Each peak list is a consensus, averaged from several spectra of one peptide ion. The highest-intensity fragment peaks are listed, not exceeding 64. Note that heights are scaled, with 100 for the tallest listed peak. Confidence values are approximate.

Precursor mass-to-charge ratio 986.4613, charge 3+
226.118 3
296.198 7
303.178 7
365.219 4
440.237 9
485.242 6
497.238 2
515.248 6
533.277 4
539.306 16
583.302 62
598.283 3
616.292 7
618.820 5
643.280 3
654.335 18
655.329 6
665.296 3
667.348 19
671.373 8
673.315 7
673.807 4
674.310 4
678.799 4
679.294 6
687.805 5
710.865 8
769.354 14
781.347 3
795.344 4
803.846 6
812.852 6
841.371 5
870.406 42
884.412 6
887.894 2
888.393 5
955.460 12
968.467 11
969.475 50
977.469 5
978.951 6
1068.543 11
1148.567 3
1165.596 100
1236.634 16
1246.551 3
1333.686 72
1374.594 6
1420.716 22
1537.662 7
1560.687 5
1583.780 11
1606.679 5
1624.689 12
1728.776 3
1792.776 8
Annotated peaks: 303.178 y(2), 440.237 y(3), 539.306 y(4), 654.335 y(5), 769.354 y(6), 870.406 y(7), 969.475 y(8), 485.242 y(8)++, 1068.543 y(9), 1165.596 y(10), 583.302 y(10)++, 1236.634 y(11), 618.820 y(11)++, 1333.686 y(12), 667.348 y(12)++, 1420.716 y(13), 710.865 y(13)++, 1583.780 y(14), 515.248 b(5), 616.292 b(6), 673.315 b(7), 884.412 b(9), 1374.594 b(15), 687.805 b(15)++, 1537.662 b(16), 1624.689 b(17), 812.852 b(17)++, 1792.776 b(19), 1148.567 y(10)-NH3, 497.238 b(5)-H2O, 598.283 b(6)-H2O, 643.280 b(14)-H2O++, 678.799 b(15)-H2O++, 679.294 b(15)-NH3++, 1560.687 b(17)-CH4SO, 1606.679 b(17)-H2O, 803.846 b(17)-H2O++, 1728.776 b(19)-CH4SO, 887.894 b(19)-H2O++, 296.198 int. PVV, 365.219 int. PAPV, 655.329 y(5) isotope, 674.310 b(7) isotope, 888.393 b(19)-H2O++ isotope
Ranking: {"VGDKDTGPNTGGM[Oxidation]GAYSPAPVVTDDVHQR": "almost certain, 99%"}
Monoisotopic mass: 2956.3621 Da | Source protein: Phosphoribosylamine--glycine ligase (purD, P15640) | Location: 218-246 | Species: Escherichia coli | Order not fixed by the main ion series: V1-D5, P8-N9, T10-A15, Q28-R29

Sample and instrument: Organism(s): Escherichia coli. Which fragmentation method? HCD.